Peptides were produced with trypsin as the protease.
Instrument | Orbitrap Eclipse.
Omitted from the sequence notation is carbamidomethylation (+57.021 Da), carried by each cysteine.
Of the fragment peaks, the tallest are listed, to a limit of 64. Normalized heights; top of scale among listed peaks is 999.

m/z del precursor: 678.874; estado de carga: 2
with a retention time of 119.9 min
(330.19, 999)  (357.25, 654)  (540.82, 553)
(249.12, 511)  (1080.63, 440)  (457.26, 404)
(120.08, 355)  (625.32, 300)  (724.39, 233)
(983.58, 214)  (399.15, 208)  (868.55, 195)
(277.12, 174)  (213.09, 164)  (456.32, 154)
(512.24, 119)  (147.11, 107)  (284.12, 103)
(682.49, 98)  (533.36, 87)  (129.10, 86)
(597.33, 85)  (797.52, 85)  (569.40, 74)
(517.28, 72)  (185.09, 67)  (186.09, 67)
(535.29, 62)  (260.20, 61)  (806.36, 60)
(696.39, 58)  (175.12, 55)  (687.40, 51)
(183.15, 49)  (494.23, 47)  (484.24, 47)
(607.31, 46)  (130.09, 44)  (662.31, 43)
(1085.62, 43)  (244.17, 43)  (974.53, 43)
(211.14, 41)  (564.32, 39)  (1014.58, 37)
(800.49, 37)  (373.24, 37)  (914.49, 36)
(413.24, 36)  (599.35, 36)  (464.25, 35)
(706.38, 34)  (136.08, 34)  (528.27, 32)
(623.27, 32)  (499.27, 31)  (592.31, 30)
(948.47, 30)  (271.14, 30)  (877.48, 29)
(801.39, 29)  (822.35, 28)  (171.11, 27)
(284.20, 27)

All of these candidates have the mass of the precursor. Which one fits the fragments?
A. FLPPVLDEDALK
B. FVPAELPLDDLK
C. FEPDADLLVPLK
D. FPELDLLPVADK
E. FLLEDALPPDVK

Answer: C

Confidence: 99%
Annotation: imm(F) at 120.08; y1-H2O at 129.10; y1-NH3 at 130.09; y1 at 147.11; PL-CO internal at 183.15; PD-CO internal at 185.09; PL internal at 211.14; PD internal at 213.09; a2 at 249.12; y2 at 260.20; b2 at 277.12; PDA internal at 284.12; y3 at 357.25; PDAD internal at 399.15; ADLL internal at 413.24; y4 at 456.32; PDADL internal at 512.24; y10(2+) at 540.82; y5 at 569.40; PDADLL internal at 625.32; y6 at 682.49; y7 at 797.52; y8 at 868.55; y9 at 983.58; y10 at 1080.63